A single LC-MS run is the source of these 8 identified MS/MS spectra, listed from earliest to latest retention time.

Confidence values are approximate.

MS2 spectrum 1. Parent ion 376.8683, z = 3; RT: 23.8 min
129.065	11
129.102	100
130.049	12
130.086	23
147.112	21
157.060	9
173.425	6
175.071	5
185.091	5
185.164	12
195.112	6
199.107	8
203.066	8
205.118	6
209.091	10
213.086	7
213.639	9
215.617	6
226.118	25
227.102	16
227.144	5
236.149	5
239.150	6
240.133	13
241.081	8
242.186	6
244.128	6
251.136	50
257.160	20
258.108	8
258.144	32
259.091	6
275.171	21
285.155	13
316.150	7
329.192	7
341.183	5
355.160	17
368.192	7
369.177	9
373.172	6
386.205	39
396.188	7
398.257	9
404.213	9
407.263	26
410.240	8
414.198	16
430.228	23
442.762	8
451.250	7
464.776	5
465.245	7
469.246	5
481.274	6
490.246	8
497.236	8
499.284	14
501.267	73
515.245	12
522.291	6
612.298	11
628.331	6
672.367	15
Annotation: {"147.112": "y1 +K", "275.171": "y2 +Q", "404.213": "y3 +E", "501.267": "y4 +P", "251.136": "y4²⁺", "242.186": "b2 +LK", "499.284": "b5 +GAE", "628.331": "b6 +E", "129.102": "y1-H2O", "130.086": "y1-NH3", "257.160": "y2-H2O", "258.144": "y2-NH3", "386.205": "y3-H2O", "612.298": "y5-H2O", "481.274": "b5-H2O", "258.108": "int(GAE)", "355.160": "int(PEQ)"}
Call: LKGAEEPEQK
Conf.: confident, 99%
Runners-up: none found
Error: +0.7 ppm
Explained intensity: 51%
Measured neutral mass: 1127.583 Da

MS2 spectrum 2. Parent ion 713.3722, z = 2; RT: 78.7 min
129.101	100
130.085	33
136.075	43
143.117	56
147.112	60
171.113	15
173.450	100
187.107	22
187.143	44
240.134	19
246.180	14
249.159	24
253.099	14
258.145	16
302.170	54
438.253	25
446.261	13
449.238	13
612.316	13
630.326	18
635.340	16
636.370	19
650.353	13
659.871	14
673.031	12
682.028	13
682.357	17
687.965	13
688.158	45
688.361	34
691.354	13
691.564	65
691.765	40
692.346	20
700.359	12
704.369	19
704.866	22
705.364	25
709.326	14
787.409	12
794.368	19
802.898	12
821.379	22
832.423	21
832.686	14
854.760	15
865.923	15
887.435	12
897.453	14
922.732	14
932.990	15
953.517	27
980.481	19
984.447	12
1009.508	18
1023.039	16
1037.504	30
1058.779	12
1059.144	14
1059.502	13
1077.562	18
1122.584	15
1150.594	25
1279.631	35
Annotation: {"147.112": "y1 +K", "446.261": "y4 +GLE", "980.481": "b8", "1037.504": "b9 +G", "1150.594": "b10 +L", "1279.631": "b11 +E", "129.101": "y1-H2O", "130.085": "y1-NH3", "258.145": "y2-H2O", "1009.508": "a9", "704.369": "p-H2O²⁺", "704.866": "p-NH3²⁺", "705.364": "p-NH3²⁺+i"}
Call: FIRFETGEGLEK
Conf.: probable, 90%
Runners-up: none found
Error: -0.1 ppm
Explained intensity: 27%
Measured neutral mass: 1424.730 Da

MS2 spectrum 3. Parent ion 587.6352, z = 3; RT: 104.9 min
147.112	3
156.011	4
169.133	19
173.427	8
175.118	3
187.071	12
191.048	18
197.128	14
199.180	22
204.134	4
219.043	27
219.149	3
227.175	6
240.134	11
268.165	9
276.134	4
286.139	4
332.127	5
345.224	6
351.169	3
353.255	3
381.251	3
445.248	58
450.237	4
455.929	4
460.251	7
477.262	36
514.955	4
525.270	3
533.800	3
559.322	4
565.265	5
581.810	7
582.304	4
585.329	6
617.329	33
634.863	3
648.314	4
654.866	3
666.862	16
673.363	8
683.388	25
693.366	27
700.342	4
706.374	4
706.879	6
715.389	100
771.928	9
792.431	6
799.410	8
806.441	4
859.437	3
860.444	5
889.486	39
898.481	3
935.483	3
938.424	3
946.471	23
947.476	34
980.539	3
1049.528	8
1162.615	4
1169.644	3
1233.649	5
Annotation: {"147.112": "y1 +K", "204.134": "y2 +G", "351.169": "y3 +M[+15.9949]", "450.237": "y4 +V", "565.265": "y5 +D", "693.366": "y6 +K", "806.441": "y7 +L", "935.483": "y8 +E", "1049.528": "y9 +N", "525.270": "y9²⁺", "1162.615": "y10 +L", "581.810": "y10²⁺", "1233.649": "y11 +A", "617.329": "y11²⁺", "666.862": "y12²⁺ +V", "715.389": "y13²⁺ +P", "477.262": "y13³⁺", "771.928": "y14²⁺ +L", "514.955": "y14³⁺", "219.043": "b2 +GC[+58.0055]", "332.127": "b3 +L", "1169.644": "y11-CH4SO", "585.329": "y11-CH4SO²⁺", "634.863": "y12-CH4SO²⁺", "683.388": "y13-CH4SO²⁺", "706.879": "y13-NH3²⁺", "938.424": "b9-NH3", "191.048": "a2", "169.133": "int(PV-CO)", "197.128": "int(PV)", "268.165": "int(PVA)", "381.251": "int(LPVA)"}
Call: GC[+58.0055]LPVALNELKDVM[+15.9949]GK
Conf.: probable, 90%
Runners-up: none found
Measured neutral mass: 1759.884 Da

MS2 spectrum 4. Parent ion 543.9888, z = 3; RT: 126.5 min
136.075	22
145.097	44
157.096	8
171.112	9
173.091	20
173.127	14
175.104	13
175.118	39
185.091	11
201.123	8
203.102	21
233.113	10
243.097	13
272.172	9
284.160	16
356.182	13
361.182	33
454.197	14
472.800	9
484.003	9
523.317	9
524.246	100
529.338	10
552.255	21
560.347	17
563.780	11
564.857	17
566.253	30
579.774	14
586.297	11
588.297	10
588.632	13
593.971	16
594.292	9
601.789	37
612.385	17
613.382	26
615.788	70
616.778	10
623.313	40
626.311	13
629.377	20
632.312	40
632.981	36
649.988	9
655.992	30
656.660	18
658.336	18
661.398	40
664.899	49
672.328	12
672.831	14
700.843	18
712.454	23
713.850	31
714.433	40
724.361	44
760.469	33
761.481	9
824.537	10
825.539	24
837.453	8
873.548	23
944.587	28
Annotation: {"175.118": "y1 +R", "560.347": "y5", "661.398": "y6 +T", "760.469": "y7 +V", "873.548": "y8 +L", "944.587": "y9 +A", "472.800": "y9²⁺", "529.338": "y10²⁺ +L", "564.857": "y11²⁺ +A", "629.377": "y12²⁺ +E", "664.899": "y13²⁺ +A", "714.433": "y14²⁺ +V", "203.102": "b2 +TT", "185.091": "b2-H2O", "284.160": "b3-H2O", "175.104": "a2"}
Call: TTVAEALALVTGVTKR
Conf.: confident, 99%
Runners-up: none found
Error: -0.9 ppm
Explained intensity: 27%
Measured neutral mass: 1628.945 Da

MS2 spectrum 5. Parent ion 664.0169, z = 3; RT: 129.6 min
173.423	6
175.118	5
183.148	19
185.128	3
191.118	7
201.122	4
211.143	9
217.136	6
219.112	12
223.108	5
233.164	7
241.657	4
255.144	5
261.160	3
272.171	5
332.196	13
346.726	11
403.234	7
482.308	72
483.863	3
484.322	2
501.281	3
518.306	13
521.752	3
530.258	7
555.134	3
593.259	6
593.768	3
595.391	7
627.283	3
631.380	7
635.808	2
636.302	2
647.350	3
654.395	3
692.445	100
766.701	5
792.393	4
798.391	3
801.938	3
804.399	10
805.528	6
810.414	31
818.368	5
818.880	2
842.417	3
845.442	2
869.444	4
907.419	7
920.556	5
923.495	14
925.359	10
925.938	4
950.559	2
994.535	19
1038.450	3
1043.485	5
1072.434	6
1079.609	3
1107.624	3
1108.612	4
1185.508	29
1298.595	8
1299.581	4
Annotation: {"175.118": "y1 +R", "272.171": "y2 +P", "482.308": "y4 +PL", "241.657": "y4²⁺", "595.391": "y5 +L", "692.445": "y6 +P", "346.726": "y6²⁺", "805.528": "y7 +L", "920.556": "y8 +D", "261.160": "b2 +LF", "631.380": "b5 +KEI", "792.393": "b6 +C[+58.0055]", "907.419": "b7 +D", "1185.508": "b9 +YD", "593.259": "b9²⁺", "1298.595": "b10 +L", "255.144": "y2-NH3", "233.164": "a2", "183.148": "int(LP-CO)", "211.143": "int(LP)", "555.134": "int(C[+58.0055]DYD)"}
Call: LFKEIC[+58.0055]DYDLPLPLPR
Conf.: probable, 90%
Runners-up: none found
Measured neutral mass: 1989.029 Da

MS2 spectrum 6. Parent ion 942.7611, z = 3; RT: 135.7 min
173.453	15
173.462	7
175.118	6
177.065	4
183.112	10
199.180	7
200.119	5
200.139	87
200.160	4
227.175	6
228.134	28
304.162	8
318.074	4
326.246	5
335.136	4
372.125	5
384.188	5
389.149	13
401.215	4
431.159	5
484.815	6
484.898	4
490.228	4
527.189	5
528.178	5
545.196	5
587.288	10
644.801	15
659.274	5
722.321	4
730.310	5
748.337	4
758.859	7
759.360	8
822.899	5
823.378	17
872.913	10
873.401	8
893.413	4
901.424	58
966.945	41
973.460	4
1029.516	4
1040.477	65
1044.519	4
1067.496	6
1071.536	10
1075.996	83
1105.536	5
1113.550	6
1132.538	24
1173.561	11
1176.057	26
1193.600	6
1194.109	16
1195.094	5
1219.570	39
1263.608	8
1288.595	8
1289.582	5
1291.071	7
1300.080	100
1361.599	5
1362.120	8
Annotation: {"175.118": "y1 +R", "304.162": "y2 +E", "490.228": "y4 +GE", "1044.519": "y9", "1173.561": "y10 +E", "587.288": "y10²⁺", "1288.595": "y11 +D", "644.801": "y11²⁺", "758.859": "y13²⁺ +ID", "823.378": "y14²⁺ +E", "872.913": "y15²⁺ +V", "901.424": "y16²⁺ +G", "966.945": "y17²⁺ +M", "1040.477": "y18²⁺ +F", "1075.996": "y19²⁺ +A", "1132.538": "y20²⁺ +L", "1176.057": "y21²⁺ +S", "1219.570": "y22²⁺ +S", "1300.080": "y23²⁺ +C[+58.0055]", "228.134": "b2 +NI", "389.149": "b3 +C[+58.0055]", "1291.071": "y23-H2O²⁺", "372.125": "b3-NH3", "659.274": "b6-NH3", "730.310": "b7-NH3", "200.139": "a2", "759.360": "y13²⁺+i"}
Call: NIC[+58.0055]SSLAFMGVEIDDEANNVRGEER
Conf.: probable, 90%
Runners-up: none found
Measured neutral mass: 2825.261 Da

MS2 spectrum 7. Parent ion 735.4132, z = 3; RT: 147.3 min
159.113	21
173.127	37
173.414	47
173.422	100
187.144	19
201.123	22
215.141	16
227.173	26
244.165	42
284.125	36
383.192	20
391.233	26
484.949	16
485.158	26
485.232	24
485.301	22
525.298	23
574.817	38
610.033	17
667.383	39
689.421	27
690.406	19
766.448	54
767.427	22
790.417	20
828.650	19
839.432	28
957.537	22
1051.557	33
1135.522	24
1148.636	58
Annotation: {"244.165": "y2 +PK", "391.233": "y3 +F", "667.383": "y5 +YI", "766.448": "y6 +V", "1148.636": "y10", "574.817": "y10²⁺", "201.123": "b2 +LS", "525.298": "b5-H2O", "173.127": "a2", "284.125": "int(PAD)", "383.192": "int(PADV)"}
Call: LSTQLIGTIEPADVVYIFPK
Conf.: probable, 90%
Runners-up: none found
Error: +1.7 ppm
Explained intensity: 42%
Measured neutral mass: 2203.218 Da

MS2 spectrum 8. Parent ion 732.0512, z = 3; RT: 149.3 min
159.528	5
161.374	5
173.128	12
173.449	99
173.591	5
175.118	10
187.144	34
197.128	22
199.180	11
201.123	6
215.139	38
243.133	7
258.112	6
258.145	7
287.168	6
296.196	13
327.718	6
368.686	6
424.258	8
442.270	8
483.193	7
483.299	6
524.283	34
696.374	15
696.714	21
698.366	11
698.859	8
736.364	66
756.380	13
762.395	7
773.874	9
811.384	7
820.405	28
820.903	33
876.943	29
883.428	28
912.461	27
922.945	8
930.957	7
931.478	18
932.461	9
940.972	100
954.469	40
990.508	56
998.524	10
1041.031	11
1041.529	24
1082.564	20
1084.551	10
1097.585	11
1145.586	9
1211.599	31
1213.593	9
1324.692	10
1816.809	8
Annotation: {"175.118": "y1 +R", "524.283": "y4 +YSV", "736.364": "y6 +PD", "368.686": "y6²⁺", "883.428": "y7 +F", "954.469": "y8 +A", "1082.564": "y9 +K", "1211.599": "y10 +E", "1324.692": "y11 +I", "698.366": "y12²⁺ +A", "820.405": "y14²⁺ +ED", "876.943": "y15²⁺ +I", "912.461": "y16²⁺ +A", "940.972": "y17²⁺ +G", "990.508": "y18²⁺ +V", "1041.031": "y19²⁺ +T", "215.139": "b2 +LT", "442.270": "b5 +VGA", "932.461": "y17-NH3²⁺", "197.128": "b2-H2O", "296.196": "b3-H2O", "424.258": "b5-H2O", "187.144": "a2", "173.128": "int(TV-CO)", "201.123": "int(TV)", "243.133": "int(IE)", "258.145": "int(EK)", "820.903": "y14²⁺+i", "1041.529": "y19²⁺+i"}
Call: LTVGAIEDAIEKAFPDYSVR
Conf.: confident, 99%
Runners-up: none found
Error: +0.0 ppm
Explained intensity: 69%
Measured neutral mass: 2193.132 Da

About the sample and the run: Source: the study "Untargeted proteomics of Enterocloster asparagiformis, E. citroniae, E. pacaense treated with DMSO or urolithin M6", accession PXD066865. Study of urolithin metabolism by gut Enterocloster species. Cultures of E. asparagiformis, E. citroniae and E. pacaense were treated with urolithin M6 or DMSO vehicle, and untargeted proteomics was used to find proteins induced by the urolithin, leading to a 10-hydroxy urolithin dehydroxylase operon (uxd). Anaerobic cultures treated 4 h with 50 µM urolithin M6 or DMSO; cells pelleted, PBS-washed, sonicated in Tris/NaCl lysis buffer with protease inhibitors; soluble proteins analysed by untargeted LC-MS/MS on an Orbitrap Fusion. Sample conditions: material: cell lysate; treatment: vehicle (DMSO); time: 4 h. The digestion used trypsin. MS instrument: Orbitrap Fusion.